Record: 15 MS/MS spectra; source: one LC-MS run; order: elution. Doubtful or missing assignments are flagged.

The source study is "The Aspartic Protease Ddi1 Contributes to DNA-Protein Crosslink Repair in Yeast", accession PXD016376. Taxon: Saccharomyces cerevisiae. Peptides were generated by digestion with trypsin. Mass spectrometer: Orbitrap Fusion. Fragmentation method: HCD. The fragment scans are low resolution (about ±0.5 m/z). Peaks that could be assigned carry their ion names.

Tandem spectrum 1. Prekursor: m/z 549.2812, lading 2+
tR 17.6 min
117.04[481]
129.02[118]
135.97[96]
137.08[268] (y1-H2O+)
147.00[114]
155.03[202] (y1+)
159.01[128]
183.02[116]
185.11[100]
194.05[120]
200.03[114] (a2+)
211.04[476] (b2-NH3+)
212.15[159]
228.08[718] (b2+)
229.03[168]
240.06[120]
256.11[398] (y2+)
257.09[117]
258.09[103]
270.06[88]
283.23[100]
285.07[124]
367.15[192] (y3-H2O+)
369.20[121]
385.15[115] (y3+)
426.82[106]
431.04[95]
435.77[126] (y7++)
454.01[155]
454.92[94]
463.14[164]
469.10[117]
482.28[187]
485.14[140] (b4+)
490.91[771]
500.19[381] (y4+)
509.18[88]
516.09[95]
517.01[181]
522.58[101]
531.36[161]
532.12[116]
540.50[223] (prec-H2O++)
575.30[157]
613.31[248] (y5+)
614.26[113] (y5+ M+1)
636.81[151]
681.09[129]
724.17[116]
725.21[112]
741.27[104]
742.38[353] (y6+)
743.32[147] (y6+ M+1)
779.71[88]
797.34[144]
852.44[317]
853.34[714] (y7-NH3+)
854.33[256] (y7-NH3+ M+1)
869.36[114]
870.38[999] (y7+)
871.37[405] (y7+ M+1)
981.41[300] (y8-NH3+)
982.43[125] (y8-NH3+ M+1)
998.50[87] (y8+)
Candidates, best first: {"VQQELDETK[+8.0142]": "confident"}
Modifications: a heavy SILAC label on K9
Protein's organism: Saccharomyces cerevisiae
Residues the ladder does not order: none

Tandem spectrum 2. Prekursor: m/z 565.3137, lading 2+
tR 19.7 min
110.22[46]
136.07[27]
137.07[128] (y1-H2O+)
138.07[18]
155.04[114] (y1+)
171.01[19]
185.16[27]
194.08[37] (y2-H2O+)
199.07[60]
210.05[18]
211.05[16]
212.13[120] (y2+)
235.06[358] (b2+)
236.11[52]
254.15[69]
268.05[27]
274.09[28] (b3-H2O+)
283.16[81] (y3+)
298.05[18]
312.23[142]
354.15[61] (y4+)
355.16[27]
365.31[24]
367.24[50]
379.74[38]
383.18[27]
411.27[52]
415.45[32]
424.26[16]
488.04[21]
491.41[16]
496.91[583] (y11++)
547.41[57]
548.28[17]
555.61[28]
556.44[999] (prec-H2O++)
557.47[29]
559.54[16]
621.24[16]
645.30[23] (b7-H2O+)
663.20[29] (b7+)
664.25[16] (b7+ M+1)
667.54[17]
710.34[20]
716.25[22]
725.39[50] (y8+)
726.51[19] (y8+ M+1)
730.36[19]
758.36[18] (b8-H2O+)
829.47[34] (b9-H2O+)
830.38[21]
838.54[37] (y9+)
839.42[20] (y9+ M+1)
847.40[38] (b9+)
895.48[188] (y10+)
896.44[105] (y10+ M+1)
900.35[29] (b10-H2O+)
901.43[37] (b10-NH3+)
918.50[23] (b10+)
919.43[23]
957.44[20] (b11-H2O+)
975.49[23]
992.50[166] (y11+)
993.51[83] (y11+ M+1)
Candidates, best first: {"HPGLGNSIAAGK[+8.0142]": "confident"}
Modifications: a heavy SILAC label on K12
Protein's organism: Saccharomyces cerevisiae
Residues the ladder does not order: G5-S7

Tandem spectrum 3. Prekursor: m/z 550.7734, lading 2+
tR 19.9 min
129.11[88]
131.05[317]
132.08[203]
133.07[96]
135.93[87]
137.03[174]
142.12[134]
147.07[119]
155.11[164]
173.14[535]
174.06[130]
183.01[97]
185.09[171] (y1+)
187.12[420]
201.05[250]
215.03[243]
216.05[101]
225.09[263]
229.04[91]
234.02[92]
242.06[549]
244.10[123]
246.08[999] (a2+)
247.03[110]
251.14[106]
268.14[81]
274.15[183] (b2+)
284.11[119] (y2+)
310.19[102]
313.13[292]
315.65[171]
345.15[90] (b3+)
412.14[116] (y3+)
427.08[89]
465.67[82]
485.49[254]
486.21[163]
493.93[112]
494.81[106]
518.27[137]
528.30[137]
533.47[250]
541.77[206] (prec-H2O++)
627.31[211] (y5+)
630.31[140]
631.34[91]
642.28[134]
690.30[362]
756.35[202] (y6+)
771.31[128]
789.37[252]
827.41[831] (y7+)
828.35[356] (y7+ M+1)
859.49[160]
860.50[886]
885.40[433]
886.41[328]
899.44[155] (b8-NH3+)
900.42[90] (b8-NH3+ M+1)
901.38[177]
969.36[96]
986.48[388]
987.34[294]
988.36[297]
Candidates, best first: {"C[+57.0215]IAENTQVR[+10.0083]": "confident"}
Modifications: carbamidomethylation on C1 and a heavy SILAC label on R9
Protein's organism: Saccharomyces cerevisiae
Residues the ladder does not order: C1-I2, N5-T6

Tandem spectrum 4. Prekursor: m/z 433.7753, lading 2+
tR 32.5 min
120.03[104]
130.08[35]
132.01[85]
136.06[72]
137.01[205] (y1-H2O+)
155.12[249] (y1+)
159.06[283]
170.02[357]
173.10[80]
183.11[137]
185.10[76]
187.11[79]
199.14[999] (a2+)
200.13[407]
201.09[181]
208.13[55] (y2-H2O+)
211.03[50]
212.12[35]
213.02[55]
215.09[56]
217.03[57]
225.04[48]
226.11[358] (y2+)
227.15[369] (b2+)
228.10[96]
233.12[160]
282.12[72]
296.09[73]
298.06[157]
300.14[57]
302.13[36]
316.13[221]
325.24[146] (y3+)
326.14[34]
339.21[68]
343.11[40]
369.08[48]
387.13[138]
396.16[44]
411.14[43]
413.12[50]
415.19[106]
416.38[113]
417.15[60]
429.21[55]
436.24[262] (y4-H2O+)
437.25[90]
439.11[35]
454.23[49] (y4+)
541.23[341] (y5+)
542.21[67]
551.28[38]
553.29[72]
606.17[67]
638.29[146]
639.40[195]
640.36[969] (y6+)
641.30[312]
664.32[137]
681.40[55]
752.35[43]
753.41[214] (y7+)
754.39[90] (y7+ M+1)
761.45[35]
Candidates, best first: {"LLVSEVAK[+8.0142]": "confident"}
Modifications: a heavy SILAC label on K8
Protein's organism: Saccharomyces cerevisiae
Residues the ladder does not order: none

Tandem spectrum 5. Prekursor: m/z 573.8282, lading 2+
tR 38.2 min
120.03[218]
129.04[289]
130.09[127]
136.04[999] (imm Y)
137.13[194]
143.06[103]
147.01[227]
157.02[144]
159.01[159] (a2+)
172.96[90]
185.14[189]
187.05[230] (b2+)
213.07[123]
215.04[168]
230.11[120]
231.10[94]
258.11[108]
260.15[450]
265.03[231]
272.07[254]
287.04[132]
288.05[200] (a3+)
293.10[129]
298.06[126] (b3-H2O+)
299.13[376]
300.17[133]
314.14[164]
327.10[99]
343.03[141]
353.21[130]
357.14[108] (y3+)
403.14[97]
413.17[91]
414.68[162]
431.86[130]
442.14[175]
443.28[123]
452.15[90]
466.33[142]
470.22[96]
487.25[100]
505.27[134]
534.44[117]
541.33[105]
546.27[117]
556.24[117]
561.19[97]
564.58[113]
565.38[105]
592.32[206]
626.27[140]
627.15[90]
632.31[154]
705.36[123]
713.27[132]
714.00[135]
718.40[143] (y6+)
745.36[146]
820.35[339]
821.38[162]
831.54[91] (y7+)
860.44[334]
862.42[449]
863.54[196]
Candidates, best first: {"VSELVVYTTK[+8.0142]": "possible"}

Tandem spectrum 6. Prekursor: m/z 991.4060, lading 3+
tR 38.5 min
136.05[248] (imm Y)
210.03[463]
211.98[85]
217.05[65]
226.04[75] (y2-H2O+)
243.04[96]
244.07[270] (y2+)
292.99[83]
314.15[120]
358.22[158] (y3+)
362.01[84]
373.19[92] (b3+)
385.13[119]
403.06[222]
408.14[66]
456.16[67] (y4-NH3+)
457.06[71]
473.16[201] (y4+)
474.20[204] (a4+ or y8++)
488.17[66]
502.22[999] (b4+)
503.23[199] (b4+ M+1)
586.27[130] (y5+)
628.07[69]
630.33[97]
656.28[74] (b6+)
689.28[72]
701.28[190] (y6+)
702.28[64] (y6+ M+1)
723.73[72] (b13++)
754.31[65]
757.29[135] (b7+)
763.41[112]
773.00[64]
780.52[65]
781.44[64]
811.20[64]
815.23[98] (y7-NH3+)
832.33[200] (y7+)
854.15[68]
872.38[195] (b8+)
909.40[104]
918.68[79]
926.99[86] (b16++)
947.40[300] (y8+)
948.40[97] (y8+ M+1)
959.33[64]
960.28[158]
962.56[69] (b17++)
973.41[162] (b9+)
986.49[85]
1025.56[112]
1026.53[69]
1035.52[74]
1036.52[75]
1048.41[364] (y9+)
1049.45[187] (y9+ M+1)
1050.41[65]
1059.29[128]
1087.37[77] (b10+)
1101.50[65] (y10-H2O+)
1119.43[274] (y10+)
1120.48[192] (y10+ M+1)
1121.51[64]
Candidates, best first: {"RESEPGTDTNNDEDYEATDMDIDNPK selected as M+1": "confident"}
Modifications: none
Protein's organism: Saccharomyces cerevisiae
Residues the ladder does not order: R1-S3, P5-G6, N11-E13, D14-E16, P25-K26

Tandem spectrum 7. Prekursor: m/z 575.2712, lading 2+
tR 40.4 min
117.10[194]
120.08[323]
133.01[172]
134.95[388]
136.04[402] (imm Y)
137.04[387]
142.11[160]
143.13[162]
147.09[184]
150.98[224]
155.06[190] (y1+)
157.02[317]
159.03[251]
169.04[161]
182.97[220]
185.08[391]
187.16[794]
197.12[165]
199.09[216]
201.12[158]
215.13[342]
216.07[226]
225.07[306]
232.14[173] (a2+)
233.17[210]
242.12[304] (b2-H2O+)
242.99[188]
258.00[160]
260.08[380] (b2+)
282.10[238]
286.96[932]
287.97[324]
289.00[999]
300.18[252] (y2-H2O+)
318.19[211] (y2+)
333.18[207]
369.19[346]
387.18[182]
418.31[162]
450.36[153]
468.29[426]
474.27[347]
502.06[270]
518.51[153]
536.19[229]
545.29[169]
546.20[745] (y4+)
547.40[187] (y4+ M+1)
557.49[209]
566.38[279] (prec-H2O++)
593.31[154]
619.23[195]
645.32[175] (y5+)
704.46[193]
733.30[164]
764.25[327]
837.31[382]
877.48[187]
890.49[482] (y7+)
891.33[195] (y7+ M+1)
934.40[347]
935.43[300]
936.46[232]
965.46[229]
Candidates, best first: {"VC[+57.0215]MNVPMYK[+8.0142]": "probable"}
Modifications: carbamidomethylation on C2 and a heavy SILAC label on K9
Protein's organism: Saccharomyces cerevisiae
Residues the ladder does not order: V1-C2, M3-N4, P6-M7

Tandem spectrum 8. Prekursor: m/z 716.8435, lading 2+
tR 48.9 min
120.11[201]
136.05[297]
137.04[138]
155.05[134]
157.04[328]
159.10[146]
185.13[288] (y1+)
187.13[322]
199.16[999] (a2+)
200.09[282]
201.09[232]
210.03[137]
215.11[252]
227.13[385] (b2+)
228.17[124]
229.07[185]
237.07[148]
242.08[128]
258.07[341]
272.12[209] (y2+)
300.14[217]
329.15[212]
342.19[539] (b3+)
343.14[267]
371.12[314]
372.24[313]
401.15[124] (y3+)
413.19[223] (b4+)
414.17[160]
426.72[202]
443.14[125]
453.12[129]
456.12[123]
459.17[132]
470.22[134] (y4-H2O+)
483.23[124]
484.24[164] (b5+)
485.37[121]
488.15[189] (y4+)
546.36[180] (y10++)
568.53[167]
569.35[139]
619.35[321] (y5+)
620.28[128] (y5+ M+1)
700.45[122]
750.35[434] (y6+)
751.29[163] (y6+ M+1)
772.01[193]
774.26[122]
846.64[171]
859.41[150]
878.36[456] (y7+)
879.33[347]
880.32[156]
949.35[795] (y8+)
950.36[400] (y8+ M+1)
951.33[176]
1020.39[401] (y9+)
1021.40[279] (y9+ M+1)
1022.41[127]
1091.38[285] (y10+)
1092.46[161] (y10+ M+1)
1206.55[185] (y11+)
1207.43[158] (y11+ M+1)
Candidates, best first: {"LLDAAAQMMSESR[+10.0083]": "confident"}
Modifications: a heavy SILAC label on R13
Protein's organism: Saccharomyces cerevisiae
Residues the ladder does not order: none

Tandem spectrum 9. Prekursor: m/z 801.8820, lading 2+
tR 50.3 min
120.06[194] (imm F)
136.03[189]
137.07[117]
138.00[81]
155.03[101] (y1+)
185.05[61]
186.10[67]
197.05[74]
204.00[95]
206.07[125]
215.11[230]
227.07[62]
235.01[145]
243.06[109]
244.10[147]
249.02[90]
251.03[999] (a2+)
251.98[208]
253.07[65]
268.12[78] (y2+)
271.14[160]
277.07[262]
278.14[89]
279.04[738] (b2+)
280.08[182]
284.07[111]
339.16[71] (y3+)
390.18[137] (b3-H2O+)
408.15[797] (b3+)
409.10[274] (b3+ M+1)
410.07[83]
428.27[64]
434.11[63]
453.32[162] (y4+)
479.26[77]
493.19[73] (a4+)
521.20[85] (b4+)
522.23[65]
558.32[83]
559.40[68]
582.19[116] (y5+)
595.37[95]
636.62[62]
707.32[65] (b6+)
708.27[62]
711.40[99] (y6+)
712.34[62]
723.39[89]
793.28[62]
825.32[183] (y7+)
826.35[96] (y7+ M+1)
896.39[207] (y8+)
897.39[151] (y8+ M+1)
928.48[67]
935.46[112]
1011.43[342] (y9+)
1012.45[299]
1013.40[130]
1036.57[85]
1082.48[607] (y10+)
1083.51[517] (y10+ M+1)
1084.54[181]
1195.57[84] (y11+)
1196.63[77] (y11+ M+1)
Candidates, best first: {"MFEIADANEENALK[+8.0142]": "confident"}
Modifications: a heavy SILAC label on K14
Protein's organism: Saccharomyces cerevisiae
Residues the ladder does not order: M1-F2

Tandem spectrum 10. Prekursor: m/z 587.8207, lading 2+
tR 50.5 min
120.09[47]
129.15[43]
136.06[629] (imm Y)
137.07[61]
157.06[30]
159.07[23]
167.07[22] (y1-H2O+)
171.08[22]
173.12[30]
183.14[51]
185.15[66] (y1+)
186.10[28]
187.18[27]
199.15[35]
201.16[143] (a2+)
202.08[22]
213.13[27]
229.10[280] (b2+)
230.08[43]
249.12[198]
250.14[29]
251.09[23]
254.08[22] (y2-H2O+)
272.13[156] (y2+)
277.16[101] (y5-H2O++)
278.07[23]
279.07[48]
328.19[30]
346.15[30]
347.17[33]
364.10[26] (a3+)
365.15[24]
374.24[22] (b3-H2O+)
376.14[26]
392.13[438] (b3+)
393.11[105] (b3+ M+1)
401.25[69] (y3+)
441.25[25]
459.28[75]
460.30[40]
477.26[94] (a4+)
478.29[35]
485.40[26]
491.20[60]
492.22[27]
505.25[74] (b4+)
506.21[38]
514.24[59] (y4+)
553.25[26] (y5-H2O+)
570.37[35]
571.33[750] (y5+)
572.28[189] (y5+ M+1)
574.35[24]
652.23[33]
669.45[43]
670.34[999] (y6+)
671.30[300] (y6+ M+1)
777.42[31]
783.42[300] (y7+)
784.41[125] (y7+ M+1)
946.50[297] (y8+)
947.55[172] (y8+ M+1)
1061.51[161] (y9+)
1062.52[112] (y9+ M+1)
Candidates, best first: {"IDYIVGLESR[+10.0083]": "confident"}
Modifications: a heavy SILAC label on R10
Protein's organism: Saccharomyces cerevisiae
Residues the ladder does not order: none

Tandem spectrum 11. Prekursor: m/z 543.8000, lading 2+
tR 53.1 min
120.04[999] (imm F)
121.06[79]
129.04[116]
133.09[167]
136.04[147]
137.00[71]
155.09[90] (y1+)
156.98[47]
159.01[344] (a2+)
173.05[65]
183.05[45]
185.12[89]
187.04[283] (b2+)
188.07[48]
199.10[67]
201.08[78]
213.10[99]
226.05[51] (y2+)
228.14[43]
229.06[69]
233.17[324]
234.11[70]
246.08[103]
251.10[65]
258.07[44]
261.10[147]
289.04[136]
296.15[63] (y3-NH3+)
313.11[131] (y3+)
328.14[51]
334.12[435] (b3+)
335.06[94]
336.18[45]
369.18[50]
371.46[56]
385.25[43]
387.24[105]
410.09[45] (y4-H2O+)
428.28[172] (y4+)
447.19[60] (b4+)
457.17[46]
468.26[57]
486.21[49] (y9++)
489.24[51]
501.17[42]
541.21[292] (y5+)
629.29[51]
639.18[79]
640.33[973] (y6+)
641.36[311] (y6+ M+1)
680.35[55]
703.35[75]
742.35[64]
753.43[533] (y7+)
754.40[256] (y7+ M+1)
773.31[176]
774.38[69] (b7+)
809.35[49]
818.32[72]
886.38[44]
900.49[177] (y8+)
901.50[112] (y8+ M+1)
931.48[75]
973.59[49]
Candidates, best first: {"DAFIVLDSAK[+8.0142]": "confident"}
Modifications: a heavy SILAC label on K10
Protein's organism: Saccharomyces cerevisiae
Residues the ladder does not order: none

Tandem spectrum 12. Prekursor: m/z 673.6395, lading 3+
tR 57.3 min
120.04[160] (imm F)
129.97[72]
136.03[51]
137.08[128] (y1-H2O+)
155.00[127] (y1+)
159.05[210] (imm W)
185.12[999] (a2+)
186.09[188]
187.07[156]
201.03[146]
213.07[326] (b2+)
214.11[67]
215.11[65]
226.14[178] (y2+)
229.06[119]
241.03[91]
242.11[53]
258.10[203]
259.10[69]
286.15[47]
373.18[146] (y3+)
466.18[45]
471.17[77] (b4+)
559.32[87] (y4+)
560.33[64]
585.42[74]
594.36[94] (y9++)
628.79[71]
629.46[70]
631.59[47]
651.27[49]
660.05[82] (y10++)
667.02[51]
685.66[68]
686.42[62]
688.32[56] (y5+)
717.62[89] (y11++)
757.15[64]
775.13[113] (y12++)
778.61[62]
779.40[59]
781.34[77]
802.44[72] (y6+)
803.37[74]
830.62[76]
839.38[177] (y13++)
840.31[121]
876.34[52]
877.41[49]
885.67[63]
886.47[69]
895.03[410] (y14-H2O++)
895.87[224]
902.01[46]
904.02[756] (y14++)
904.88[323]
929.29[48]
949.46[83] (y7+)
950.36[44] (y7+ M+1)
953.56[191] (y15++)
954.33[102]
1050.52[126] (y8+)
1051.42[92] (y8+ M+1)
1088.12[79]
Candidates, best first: {"LVEEDDMHTFNEWFAK[+8.0142]": "confident"}
Modifications: a heavy SILAC label on K16
Protein's organism: Saccharomyces cerevisiae
Residues the ladder does not order: none

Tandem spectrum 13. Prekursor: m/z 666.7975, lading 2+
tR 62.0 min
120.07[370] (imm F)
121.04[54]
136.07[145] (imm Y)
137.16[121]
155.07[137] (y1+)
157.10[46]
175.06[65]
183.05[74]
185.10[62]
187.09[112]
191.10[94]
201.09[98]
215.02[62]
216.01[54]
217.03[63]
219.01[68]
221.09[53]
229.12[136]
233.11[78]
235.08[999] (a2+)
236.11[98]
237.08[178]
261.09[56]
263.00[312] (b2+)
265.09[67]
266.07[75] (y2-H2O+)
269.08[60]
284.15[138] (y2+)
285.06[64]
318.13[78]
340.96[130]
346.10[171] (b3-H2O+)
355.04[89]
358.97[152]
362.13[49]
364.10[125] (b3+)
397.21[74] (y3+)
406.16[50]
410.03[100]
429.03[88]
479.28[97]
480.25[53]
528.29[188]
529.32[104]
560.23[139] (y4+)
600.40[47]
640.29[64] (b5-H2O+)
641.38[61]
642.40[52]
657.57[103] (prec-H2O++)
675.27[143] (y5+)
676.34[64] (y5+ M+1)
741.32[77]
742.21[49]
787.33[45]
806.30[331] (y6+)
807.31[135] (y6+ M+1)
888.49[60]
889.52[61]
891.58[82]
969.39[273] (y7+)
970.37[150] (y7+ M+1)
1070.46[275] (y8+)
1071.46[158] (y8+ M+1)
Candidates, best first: {"DFTYMDYLEK[+8.0142]": "confident"}
Modifications: a heavy SILAC label on K10
Protein's organism: Saccharomyces cerevisiae
Residues the ladder does not order: D1-F2

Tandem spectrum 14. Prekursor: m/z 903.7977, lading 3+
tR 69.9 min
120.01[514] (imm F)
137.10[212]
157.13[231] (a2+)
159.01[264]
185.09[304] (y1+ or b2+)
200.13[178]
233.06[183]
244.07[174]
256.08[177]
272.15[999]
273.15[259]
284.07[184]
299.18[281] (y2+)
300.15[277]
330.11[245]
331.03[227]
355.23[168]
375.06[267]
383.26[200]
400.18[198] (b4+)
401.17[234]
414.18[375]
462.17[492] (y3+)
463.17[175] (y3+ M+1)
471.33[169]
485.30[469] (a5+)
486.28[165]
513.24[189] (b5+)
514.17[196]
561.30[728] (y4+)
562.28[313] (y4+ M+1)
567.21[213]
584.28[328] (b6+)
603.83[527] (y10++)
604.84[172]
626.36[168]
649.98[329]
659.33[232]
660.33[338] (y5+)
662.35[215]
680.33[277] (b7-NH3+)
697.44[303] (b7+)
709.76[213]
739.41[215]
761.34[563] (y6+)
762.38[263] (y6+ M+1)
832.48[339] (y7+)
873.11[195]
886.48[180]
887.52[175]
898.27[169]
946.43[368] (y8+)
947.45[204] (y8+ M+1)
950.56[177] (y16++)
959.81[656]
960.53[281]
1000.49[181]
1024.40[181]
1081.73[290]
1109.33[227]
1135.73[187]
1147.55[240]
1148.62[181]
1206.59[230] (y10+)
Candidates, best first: {"ALTNLAILEFSNESPYNATVVYNR[+10.0083]": "confident"}
Modifications: a heavy SILAC label on R24
Protein's organism: Saccharomyces cerevisiae
Residues the ladder does not order: A1-N4, E9-S14, P15-Y16, N23-R24

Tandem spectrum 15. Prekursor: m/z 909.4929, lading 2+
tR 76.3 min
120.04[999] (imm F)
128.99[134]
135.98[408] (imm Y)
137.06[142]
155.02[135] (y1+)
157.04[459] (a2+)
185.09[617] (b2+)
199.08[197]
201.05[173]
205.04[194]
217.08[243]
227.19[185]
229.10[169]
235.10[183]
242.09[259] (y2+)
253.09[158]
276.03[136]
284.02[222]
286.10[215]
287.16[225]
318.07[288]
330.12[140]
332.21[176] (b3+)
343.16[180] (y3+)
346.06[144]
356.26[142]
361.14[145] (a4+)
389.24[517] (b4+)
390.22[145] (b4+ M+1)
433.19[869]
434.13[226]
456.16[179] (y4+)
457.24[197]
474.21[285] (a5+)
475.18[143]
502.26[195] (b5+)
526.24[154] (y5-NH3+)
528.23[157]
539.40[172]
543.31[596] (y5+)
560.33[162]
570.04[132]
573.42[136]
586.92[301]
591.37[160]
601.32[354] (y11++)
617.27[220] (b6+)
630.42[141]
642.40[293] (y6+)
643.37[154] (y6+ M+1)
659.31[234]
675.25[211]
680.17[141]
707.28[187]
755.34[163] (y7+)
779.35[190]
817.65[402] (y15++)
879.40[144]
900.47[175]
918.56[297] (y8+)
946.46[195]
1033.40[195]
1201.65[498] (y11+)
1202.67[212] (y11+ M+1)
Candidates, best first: {"ALFGLDPADYLVSLTSK[+8.0142]": "confident"}
Modifications: a heavy SILAC label on K17
Protein's organism: Saccharomyces cerevisiae
Residues the ladder does not order: A1-L2, P7-D9